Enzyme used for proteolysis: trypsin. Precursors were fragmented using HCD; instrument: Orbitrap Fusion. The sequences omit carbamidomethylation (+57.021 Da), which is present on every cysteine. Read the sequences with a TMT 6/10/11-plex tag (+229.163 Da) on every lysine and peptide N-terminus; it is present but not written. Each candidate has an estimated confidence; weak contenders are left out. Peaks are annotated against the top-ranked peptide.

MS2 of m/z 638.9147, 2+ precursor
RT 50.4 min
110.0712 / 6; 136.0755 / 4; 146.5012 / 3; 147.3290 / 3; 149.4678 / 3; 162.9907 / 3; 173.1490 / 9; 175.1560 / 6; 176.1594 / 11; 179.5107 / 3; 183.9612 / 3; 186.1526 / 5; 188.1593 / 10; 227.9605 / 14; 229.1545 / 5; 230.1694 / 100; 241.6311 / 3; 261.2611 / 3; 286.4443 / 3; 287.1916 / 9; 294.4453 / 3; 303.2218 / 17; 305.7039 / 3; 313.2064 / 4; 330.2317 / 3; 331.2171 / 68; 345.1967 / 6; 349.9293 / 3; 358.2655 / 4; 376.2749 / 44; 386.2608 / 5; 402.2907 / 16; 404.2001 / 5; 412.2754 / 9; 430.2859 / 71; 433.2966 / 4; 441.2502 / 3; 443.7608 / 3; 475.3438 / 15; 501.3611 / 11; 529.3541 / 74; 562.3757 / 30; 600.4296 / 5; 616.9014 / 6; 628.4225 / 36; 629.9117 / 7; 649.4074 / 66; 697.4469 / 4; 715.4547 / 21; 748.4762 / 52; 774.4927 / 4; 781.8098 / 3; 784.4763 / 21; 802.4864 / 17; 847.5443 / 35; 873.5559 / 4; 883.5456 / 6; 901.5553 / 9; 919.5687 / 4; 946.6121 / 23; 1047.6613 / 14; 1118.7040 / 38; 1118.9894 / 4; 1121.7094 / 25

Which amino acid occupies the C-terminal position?
K (lysine).

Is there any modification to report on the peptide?
Modifications to report: none.

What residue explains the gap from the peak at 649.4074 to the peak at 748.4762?
For a gap of 99.0688, the match is valine (V), with residue mass 99.0684.

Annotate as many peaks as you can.
- y(1), 376.2749
- y(2), 475.3438
- y(3), 562.3757
- y(4), 649.4074
- y(5), 748.4762
- y(6), 847.5443
- y(7), 946.6121
- b(1), 331.2171
- b(2), 430.2859
- b(3), 529.3541
- b(4), 628.4225
- b(5), 715.4547
- b(6), 802.4864
- b(7), 901.5553
- y(1)-18, 358.2655
- b(2)-18, 412.2754
- b(5)-18, 697.4469
- b(6)-18, 784.4763
- b(7)-18, 883.5456
- a(1), 303.2218
- a(2), 402.2907
- a(3), 501.3611
- a(4), 600.4296
- a(6), 774.4927
- a(7), 873.5559
- parent-18^2+, 629.9117
- whole tag, 230.1694

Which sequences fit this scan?
TVVVSSVK - almost certain, 99%

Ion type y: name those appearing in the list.
y1, y2, y3, y4, y5, y6 and y7.